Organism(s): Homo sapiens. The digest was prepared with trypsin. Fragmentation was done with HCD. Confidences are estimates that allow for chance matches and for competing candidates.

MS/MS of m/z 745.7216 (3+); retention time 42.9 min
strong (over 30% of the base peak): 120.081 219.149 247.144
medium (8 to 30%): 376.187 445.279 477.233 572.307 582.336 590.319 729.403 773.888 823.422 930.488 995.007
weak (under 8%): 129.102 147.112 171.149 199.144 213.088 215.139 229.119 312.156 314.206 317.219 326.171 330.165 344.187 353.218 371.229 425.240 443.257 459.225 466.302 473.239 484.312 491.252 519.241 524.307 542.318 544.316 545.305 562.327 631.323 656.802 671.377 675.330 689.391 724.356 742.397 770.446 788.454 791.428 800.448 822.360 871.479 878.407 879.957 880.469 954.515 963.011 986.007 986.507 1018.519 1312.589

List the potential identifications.
FVETLVVADDKM(+15.99)AAFHGAGLK, 99%

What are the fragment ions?
| m/z | ion |
|---|---|
| 219.149 | a2 |
| 120.081 | imm. F |
| 247.144 | b2 |
| 995.007 | y19 2+ |
| 823.422 | y16 2+ |
| 572.307 | b5-H2O |
| 376.187 | b3 |
| 930.488 | y18 2+ |
| 773.888 | y15 2+ |
| 445.279 | y5 |
| 590.319 | b5 |
| 477.233 | b4 |
| 729.403 | y7 |
| 582.336 | y6 |
| 459.225 | b4-H2O |
| 689.391 | b6 |
| 871.479 | y9 |
| 671.377 | b6-H2O |
| 986.507 | y19-NH3 2+ |
| 562.327 | a5 |
| 199.144 | VV internal |
| 724.356 | y14 2+ |
| 171.149 | VV-CO internal |
| 986.007 | y19-H2O 2+ |
| 800.448 | y8 |
| 963.011 | y19-CH4SO 2+ |
| 879.957 | y17 2+ |
| 954.515 | y10-CH4SO |
| 317.219 | y3 |
| 229.119 | VE internal |
| 312.156 | VET-H2O internal |
| 788.454 | b7 |
| 1018.519 | y10 |
| 631.323 | y12 2+ |
| 129.102 | y1-H2O |
| 371.229 | y4-NH3 |
| 770.446 | b7-H2O |
| 215.139 | TL internal |
| 147.112 | y1 |
| 791.428 | y16-CH4SO 2+ |
| 330.165 | VET internal |
| 314.206 | TLV internal |

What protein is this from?
A disintegrin and metalloproteinase with thrombospondin motifs 4 (ADAMTS4, O75173), residues 219 to 239.

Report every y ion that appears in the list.
y1, y3, y5, y6, y7, y8, y9, y10, y12, y14, y15, y16, y17, y18 and y19.